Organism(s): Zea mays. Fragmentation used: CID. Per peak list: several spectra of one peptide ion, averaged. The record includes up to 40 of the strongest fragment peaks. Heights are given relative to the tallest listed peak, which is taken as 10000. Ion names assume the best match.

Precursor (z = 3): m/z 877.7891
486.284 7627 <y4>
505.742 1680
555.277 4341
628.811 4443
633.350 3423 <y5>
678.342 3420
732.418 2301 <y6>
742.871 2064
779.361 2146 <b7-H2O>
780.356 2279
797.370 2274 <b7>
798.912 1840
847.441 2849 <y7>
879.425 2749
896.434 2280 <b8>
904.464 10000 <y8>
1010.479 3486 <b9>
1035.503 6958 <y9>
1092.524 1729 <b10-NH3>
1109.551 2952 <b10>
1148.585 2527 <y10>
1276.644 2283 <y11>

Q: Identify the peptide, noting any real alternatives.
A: QSFFSSLVNVFVQLMGDVFPELK
Estimated probability: 99%

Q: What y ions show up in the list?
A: y4, y5, y6, y7, y8, y9, y10 and y11.

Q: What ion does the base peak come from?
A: m/z 904.464 is labelled y8, which refers to the last 8 residues (GDVFPELK), charge 1+.

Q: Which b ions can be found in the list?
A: b7, b8, b9 and b10.

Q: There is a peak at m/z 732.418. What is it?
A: You are looking at y6 at m/z 732.418, which corresponds to the last 6 residues (VFPELK), charge 1+.